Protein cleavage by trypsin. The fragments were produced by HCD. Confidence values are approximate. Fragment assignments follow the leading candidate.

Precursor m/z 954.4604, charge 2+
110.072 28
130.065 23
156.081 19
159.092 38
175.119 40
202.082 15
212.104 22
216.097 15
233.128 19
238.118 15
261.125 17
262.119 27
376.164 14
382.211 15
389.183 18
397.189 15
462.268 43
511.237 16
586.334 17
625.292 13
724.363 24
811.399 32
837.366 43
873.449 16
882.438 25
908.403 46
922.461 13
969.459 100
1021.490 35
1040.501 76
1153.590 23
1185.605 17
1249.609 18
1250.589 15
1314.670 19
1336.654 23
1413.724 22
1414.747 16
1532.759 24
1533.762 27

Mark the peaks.
175.119: y(1)
212.104: b(2)
397.189: b(4)
462.268: y(4)
724.363: y(6)
811.399: y(7)
882.438: y(8)
969.459: y(9)
1040.501: y(10)
1153.590: y(11)

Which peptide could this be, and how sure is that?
{"NPNANLMLASASFDSTVR": "90%"}

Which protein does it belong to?
F-box-like/WD repeat-containing protein TBL1XR1 (Tbl1xr1, Q8BHJ5), residues 408 to 425.

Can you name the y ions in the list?
y1, y4, y6, y7, y8, y9, y10 and y11.